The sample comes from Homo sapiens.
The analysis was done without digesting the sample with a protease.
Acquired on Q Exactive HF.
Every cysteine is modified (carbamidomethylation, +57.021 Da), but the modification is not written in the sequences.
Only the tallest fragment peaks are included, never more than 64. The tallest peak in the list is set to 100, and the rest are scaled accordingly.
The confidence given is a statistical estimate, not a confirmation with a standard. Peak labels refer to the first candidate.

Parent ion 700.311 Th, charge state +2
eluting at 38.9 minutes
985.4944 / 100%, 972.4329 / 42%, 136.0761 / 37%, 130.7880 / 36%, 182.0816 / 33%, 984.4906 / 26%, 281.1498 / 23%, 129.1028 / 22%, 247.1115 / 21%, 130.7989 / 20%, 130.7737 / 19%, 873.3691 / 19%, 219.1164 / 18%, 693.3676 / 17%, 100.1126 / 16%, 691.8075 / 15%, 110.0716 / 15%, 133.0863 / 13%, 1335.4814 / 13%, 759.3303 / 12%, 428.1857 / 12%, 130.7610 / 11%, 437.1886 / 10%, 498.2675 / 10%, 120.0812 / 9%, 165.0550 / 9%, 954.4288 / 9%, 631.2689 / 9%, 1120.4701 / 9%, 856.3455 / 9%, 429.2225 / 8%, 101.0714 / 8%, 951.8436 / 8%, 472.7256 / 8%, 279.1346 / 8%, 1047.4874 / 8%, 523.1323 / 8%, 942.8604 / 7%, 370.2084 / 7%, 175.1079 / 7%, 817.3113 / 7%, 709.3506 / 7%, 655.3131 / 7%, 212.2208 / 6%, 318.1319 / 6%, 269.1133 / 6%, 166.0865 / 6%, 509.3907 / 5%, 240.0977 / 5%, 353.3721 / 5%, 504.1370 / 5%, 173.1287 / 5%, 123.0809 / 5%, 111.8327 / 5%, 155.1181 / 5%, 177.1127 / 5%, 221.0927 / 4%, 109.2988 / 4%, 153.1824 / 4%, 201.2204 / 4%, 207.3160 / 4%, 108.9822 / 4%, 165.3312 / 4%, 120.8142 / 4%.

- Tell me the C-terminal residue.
  Tyrosine [Y].

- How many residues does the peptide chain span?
  Residues: 12.

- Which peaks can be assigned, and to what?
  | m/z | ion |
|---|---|
| 182.0816 | y1 +Y |
| 281.1498 | y2 +V |
| 428.1857 | y3 +M(ox) |
| 318.1319 | b3 +TTD |
| 631.2689 | b6 +GQQ |
| 759.3303 | b7 +Q |
| 873.3691 | b8 +N |
| 972.4329 | b9 +V |
| 856.3455 | b8-NH3 |
| 954.4288 | b9-H2O |
| 175.1079 | a2 |
| 101.0714 | imm(Q) |
| 136.0761 | imm(Y) |

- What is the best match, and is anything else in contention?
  {"TTDGQQQNVM(ox)VY": 0.99}

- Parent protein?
  Nuclear transcription factor Y subunit beta (NFYB, P25208), residues 180 to 191.

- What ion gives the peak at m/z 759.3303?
  It is b7 at m/z 759.3303: the first 7 residues (TTDGQQQ), charge 1+.